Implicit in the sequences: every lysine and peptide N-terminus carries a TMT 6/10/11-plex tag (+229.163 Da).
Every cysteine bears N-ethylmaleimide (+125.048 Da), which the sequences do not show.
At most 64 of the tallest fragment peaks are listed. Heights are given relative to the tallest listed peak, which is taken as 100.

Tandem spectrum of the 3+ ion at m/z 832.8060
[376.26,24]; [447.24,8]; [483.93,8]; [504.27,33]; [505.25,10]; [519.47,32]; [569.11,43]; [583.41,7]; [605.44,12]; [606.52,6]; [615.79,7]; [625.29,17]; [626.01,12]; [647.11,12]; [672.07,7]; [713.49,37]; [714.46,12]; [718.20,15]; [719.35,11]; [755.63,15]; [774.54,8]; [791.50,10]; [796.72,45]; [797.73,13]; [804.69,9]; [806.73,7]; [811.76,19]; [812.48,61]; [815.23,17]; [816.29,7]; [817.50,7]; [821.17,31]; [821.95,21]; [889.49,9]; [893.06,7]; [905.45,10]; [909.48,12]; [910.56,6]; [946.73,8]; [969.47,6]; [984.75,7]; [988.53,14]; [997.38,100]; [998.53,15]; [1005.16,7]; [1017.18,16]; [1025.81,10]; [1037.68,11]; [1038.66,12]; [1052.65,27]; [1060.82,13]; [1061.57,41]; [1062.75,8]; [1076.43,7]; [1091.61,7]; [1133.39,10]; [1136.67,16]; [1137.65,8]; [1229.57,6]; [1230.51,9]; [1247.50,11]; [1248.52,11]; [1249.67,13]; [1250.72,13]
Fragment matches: y1 +K at 376.26 | y2 +A at 447.24 | y3 +G at 504.27 | y4 +T at 605.44 | y5 +N at 719.35 | y7 +AD at 905.45 | y8 +C at 1133.39 | y9 +N at 1247.50 | b5 at 713.49 | b7 +PV at 909.48 | b9 +GA at 1037.68 | b9^2+ at 519.47 | b10 +V at 1136.67 | b10^2+ at 569.11 | b11 +I at 1249.67 | b11^2+ at 625.29 | b13^2+ +NC at 796.72 | b15^2+ +AD at 889.49 | b16^2+ +N at 946.73 | b17^2+ +T at 997.38 | y9-18 at 1229.57 | y9-17 at 1230.51 | y3 M+1 at 505.25 | y4 M+1 at 606.52 | b5 M+1 at 714.46 | b7 M+1 at 910.56 | b10 M+1 at 1137.65
ID: ISLGLPVGAVINCADNTGAK (prob. 99%)
Mods: only the fixed ones
Molecular formula: C104[13C]8H188N26[15N]2O33S
Monoisotopic mass: 2495.3823 Da
Mass error: +5.5 ppm
Share of listed intensity explained: 50%
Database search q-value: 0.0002
Taxon: Mus musculus
Measured neutral mass: 2495.396 Da
Order taken from the database: I1-L5, P6-V7, G8-A9, A14-D15

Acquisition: The sample derives from Mus musculus. Digestion: trypsin. Instrument = LTQ Orbitrap Velos; fragmentation = CID. Expect fragment mass errors of up to 0.5 m/z.